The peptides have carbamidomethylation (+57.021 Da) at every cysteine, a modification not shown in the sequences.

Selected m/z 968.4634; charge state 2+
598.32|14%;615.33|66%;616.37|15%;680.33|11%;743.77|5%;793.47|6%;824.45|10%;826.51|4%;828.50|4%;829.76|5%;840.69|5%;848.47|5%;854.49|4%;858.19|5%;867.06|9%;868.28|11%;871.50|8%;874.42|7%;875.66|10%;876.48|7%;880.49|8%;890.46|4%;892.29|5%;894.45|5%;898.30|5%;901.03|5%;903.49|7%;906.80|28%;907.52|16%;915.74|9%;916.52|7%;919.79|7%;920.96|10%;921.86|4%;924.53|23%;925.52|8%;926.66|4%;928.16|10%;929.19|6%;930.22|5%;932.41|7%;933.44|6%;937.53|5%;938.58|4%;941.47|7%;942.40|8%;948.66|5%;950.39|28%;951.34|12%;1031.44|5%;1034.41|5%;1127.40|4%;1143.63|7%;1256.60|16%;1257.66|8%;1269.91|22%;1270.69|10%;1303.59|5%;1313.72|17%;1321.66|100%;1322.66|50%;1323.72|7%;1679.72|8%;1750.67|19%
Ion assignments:
y7	680.33
y8	793.47
y13	1321.66
b5	615.33
b10	1143.63
b11	1256.60
y13-H2O	1303.59
b5-NH3	598.32
b7-H2O	854.49
b8-H2O	941.47
b8-NH3	942.40
b5 13C	616.37
b11 13C	1257.66
y13 13C	1322.66
First choice: NLCNIPCSALLSSDITAS (0.60)
Measured neutral mass: 1934.912 Da

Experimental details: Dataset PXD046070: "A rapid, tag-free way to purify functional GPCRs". Sample origin: Chlorocebus aethiops. Silver-stained gel bands excised, destained, reduced/alkylated, in-gel trypsin digestion with ProteaseMax; nanoLC C18 reversed-phase 40 min gradient on Orbitrap Eclipse, Orbitrap MS1 and ion-trap CID data-dependent MS/MS. Sample details: material: affinity-purified beta2 adrenergic receptor fractions, gel band; treatment: Galpha C-terminal peptide affinity purification. The digesting enzyme was trypsin. Fragmented using CID. Low-resolution MS/MS; allow 0.5 m/z on fragment masses.